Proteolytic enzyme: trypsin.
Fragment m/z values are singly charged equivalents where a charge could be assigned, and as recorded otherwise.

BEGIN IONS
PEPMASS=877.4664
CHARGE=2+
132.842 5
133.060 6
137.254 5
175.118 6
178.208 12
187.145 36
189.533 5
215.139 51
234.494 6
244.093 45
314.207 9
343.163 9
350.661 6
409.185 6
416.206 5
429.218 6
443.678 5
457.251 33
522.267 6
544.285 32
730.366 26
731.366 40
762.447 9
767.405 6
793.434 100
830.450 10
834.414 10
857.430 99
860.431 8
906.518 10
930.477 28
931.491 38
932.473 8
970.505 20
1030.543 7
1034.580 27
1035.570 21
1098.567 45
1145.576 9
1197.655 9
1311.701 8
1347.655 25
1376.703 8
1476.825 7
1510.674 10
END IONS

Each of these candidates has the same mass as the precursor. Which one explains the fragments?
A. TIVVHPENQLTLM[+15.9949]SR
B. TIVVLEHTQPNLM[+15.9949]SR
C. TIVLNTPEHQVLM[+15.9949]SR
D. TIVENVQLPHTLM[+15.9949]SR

Candidate D, TIVENVQLPHTLM[+15.9949]SR. Series b and y, matched ions: 5 for A, 5 for B, 5 for C and 11 for D.

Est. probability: 99%
Peak labels: 175.118 [y1]; 187.145 [a2]; 215.139 [b2]; 314.207 [b3]; 343.163 [internal VEN]; 409.185 [y3]; 429.218 [y7^2+]; 522.267 [y4]; 767.405 [b7-NH3]; 793.434 [y7-CH4SO]; 857.430 [y7]; 906.518 [y8-CH4SO]; 970.505 [y8]; 1098.567 [y9]; 1197.655 [y10]; 1311.701 [y11]